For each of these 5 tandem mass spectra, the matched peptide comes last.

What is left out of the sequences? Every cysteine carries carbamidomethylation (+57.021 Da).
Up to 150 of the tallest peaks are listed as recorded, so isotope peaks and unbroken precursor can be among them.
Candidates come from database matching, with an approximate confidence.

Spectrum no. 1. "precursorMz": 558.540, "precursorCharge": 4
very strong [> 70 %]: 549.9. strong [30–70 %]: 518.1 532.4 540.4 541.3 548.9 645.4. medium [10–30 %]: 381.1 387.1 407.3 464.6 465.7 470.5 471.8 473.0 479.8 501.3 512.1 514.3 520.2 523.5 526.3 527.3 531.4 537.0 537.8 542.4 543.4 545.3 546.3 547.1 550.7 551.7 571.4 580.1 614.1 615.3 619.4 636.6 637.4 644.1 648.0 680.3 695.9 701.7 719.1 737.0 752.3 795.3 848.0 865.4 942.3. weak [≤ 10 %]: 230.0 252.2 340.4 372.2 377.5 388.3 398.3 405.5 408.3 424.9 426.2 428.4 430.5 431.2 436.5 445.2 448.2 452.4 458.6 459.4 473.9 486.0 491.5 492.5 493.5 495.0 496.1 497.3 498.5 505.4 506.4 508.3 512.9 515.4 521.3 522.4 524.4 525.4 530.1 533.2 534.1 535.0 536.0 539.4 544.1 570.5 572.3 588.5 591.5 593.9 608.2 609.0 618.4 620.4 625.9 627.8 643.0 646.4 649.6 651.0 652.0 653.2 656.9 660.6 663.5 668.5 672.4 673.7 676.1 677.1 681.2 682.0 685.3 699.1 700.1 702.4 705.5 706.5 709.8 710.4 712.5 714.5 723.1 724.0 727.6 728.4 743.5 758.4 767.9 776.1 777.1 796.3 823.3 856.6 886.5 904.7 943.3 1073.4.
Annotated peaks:
b12^2+ 645.4
b14^3+ 518.1
y6 795.3
b11^2+ 580.1
y5 680.3
y3 407.3
b10^2+ 523.5
y7 942.3
y4 520.2
b13^2+ 719.1
b7 710.4
b15^2+ 856.6
y5 isotope 681.2
b5 525.4
y7 isotope 943.3
y8 1073.4
y6 isotope 796.3
y4 isotope 521.3
b4 426.2
Plausible peptides:
1. KPTVVGKPHTLMFDCIMEK	0.99

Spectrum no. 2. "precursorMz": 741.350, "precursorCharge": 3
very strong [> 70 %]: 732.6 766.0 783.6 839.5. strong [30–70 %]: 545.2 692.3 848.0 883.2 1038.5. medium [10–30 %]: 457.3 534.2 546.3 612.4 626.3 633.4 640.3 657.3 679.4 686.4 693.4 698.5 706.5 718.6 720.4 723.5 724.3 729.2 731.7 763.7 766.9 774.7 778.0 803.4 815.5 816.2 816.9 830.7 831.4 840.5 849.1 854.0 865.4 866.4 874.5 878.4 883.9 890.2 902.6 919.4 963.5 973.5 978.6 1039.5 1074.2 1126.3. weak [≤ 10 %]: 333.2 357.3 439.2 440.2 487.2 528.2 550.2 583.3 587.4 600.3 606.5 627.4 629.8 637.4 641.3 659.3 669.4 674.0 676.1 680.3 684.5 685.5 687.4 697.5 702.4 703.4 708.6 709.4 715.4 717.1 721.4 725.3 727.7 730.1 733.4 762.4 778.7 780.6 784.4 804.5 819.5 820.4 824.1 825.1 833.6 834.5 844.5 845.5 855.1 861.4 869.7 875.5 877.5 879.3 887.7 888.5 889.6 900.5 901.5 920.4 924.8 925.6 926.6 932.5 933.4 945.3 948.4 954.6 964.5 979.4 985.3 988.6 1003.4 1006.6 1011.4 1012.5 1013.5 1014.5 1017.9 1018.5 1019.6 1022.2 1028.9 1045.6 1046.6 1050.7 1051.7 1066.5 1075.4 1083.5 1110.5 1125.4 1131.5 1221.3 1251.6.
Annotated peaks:
b15^2+ 839.5
b14^2+ 766.0
y12^2+ 783.6
y4 545.2
y5 692.3
y13^2+ 848.0
y14^2+ 883.2
b18^2+ 1038.5
b7 657.3
b7-17 640.3
y5 isotope 693.4
y4 isotope 546.3
b5 457.3
y7 919.4
b10 1011.4
b7-17 isotope 641.3
b6 528.2
b5-17 440.2
y7 isotope 920.4
y2 333.2
Plausible peptides:
1. AANSLAEPQEYENLFPDWK	0.90

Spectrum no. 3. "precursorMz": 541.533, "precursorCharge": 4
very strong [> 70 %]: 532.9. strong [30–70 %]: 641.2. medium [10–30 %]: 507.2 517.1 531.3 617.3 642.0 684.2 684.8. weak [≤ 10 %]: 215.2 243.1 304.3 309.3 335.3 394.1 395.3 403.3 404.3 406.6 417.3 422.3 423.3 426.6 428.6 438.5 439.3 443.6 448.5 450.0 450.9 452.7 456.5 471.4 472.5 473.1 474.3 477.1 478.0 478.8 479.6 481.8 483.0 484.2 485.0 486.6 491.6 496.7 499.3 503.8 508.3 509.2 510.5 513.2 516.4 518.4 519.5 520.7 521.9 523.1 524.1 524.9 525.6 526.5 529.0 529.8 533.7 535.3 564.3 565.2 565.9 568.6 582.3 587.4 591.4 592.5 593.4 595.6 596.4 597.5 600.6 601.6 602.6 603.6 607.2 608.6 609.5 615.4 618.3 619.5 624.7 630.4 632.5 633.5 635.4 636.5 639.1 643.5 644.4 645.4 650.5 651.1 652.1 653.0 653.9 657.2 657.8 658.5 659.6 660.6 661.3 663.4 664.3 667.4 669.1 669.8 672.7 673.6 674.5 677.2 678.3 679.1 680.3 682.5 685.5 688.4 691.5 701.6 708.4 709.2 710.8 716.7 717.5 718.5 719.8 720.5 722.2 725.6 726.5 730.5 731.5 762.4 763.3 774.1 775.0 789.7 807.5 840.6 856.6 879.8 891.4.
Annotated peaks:
y16^3+ 641.2
y17^3+ 684.2
y5 617.3
b13^3+ 516.4
y5 isotope 618.3
b4 473.1
b2 243.1
a2 215.2
y12^2+ 725.6
y6 730.5
b4 isotope 474.3
Plausible peptides:
1. IEDDLKHPEKLDIPNMQK	0.99

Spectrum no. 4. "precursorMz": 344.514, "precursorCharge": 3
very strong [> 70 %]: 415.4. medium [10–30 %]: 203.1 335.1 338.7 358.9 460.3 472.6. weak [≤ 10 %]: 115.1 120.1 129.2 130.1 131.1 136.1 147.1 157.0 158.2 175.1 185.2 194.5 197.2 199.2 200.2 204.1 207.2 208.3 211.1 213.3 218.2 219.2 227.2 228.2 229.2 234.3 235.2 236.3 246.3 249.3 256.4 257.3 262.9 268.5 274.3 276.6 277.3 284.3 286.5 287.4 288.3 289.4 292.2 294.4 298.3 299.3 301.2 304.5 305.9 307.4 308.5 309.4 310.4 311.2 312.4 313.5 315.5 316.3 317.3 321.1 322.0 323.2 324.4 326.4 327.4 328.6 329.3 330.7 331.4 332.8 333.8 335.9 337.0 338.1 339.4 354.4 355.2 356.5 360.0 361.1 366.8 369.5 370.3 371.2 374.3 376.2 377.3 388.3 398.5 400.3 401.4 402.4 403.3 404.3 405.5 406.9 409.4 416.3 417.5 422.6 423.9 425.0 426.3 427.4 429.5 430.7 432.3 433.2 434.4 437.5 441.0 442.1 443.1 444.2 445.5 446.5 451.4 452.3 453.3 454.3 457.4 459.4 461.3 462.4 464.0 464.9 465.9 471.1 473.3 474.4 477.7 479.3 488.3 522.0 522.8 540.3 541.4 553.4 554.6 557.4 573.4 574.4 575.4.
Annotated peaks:
y6^2+ 415.4
precursor-18^3+ 338.7
y5^2+ 358.9
y7^2+ 472.6
b2 203.1
y1-18 157.0
b3 316.3
Plausible peptides:
1. SDLYQHLR	0.99

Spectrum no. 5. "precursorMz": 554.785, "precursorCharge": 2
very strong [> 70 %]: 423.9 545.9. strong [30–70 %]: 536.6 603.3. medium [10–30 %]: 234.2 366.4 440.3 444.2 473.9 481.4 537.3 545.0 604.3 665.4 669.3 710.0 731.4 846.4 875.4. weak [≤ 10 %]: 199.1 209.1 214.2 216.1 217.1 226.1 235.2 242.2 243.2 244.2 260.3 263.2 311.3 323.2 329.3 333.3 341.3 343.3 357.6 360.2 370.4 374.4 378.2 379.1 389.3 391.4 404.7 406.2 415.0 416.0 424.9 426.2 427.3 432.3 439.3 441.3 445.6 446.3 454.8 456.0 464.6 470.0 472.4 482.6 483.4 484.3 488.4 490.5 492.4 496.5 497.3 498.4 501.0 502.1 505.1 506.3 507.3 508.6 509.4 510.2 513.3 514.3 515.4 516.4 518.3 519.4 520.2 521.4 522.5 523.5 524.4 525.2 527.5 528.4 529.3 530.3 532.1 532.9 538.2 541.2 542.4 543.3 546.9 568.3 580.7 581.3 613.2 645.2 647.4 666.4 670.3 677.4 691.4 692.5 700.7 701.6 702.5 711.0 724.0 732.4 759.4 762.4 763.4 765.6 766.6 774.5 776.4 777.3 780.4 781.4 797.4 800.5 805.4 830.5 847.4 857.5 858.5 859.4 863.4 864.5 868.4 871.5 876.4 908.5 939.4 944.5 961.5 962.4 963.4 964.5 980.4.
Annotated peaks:
y8^2+ 423.9
precursor-18^2+ 545.9
y6 603.3
y9^2+ 481.4
b8 875.4
y2 234.2
y8 846.4
y6 isotope 604.3
y7 731.4
y7^2+ 366.4
y8-18^2+ 415.0
b8 isotope 876.4
b7 776.4
b3 378.2
b9 962.4
y3 333.3
y7 isotope 732.4
b2 263.2
y2-18 216.1
b4 506.3
b9 isotope 963.4
y4 432.3
b7 isotope 777.3
y9 961.5
b8-18 857.5
b3 isotope 379.1
Plausible peptides:
1. FDDKGNVVSK	0.99

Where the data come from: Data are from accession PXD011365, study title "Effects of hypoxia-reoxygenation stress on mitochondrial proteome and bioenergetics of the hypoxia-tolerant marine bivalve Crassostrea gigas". Sampled organism(s): Magallana gigas. Protease: trypsin. Expect fragment mass errors of up to 0.5 m/z.